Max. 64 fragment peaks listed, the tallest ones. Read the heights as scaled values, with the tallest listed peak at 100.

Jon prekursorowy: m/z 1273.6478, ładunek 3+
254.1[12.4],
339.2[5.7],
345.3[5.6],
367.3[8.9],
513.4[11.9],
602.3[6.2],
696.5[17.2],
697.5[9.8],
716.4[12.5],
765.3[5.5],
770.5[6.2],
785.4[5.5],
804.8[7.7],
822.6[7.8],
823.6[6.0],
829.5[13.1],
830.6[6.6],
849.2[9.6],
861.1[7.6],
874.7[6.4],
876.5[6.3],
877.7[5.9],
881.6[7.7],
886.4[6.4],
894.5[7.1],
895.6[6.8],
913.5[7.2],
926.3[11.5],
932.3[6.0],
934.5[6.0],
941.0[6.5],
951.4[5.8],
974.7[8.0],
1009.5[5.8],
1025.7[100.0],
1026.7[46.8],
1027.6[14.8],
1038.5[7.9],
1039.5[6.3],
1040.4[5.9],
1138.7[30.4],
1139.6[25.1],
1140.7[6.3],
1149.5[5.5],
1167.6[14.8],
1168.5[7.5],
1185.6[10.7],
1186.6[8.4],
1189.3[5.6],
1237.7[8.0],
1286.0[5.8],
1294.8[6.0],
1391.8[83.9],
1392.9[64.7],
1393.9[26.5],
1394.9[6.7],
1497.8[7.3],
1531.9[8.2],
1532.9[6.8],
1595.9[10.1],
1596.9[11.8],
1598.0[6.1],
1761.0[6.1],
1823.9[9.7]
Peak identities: 345.3 = y3 +AVR, 602.3 = y5 +QE, 716.4 = y6 +N, 829.5 = y7 +L, 1025.7 = y9 +PV, 513.4 = y9²⁺, 1138.7 = y10 +L, 1237.7 = y11 +V, 1294.8 = y12 +G, 1391.8 = y13 +P, 696.5 = y13²⁺, 1595.9 = y15 +GM[+15.9949], 1823.9 = y17 +DL, 765.3 = b8, 1185.6 = b12, 1497.8 = b15 +PNT, 849.2 = b17²⁺ +QA, 894.5 = b9-H2O, 951.4 = b10-H2O, 1038.5 = b11-H2O, 1167.6 = b12-H2O, 830.6 = y7+i, 1026.7 = y9+i, 1039.5 = b11-H2O+i, 1139.6 = y10+i, 1168.5 = b12-H2O+i, 1186.6 = b12+i, 1392.9 = y13+i, 1596.9 = y15+i
Likeliest peptide: IFSGSATTFGSEPNTQASLVDLGM[+15.9949]PGVLPVLNQEAVR
Chance of being right: 90%
Not ruled out: none in contention
Monoisotopic mass: 3817.9197 Da
Error: +0.5 ppm
Intensity explained: 67%
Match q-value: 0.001
Order not shown by the fragments: I1-T8, F9-E12, P13-T15, Q16-A17, S18-V20, D21-L22, G23-M24, P29-V30, Q33-E34, A35-R37

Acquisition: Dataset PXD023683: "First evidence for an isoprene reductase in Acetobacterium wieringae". Pooled cell aggregates bead-beaten, 30 kDa filter washed, FASP with DTT/iodoacetamide and trypsin; nanoLC C18 30 min gradient, Orbitrap Fusion Lumos positive ESI data-dependent acquisition, label-free. Sample conditions: organism: enrichment culture (Acetobacterium wieringae and Comamonas sp.); material: cells; medium: H2/bicarbonate minimal medium; treatment: no isoprene; time: 10 days. The sample was digested using trypsin. These are HCD spectra acquired on Orbitrap Fusion Lumos. Expect fragment mass errors of up to 0.5 m/z.